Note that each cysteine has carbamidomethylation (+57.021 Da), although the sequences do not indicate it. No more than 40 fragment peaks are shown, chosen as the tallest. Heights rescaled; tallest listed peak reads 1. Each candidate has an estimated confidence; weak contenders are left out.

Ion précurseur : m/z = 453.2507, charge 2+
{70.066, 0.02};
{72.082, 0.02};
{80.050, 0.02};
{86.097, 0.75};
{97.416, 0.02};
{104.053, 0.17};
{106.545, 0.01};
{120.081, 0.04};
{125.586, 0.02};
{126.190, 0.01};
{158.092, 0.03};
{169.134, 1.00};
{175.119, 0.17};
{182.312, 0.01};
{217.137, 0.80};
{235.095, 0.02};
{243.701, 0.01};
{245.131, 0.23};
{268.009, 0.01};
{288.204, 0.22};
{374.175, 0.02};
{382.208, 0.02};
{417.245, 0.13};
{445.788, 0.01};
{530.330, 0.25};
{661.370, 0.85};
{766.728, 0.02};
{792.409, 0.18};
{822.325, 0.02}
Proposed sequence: LMMLEIR
Confidence in the match: 0.99
Modifications: none; Calculated monoisotopic mass: 904.4874 Da; Mass error: -0.6 ppm; Matched intensity: 75%; Source protein: Archaeal A1A0-type ATP synthase, subunit C (atpC, A0A060HTY0); Residues: 319-325; Taxon: Nitrososphaera viennensis; Observed mass: 904.487 Da
Assignments:
86.097,imm L/I
104.053,imm M
158.092,y1-NH3
175.119,y1
217.137,a2
245.131,b2
288.204,y2
374.175,internal-MLE
417.245,y3
530.330,y4
661.370,y5
792.409,y6

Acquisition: Organism(s): Nitrososphaera viennensis EN76. Sample details: strain: EN76; material: cells; treatment: copper limitation (TETA chelator); time: 13 days; extract: TRIzol protein extract. The proteins were cleaved with trypsin. Instrument for these spectra: Q Exactive Plus. Processing: isotope clusters collapsed and converted to charge 1; other peaks left as measured.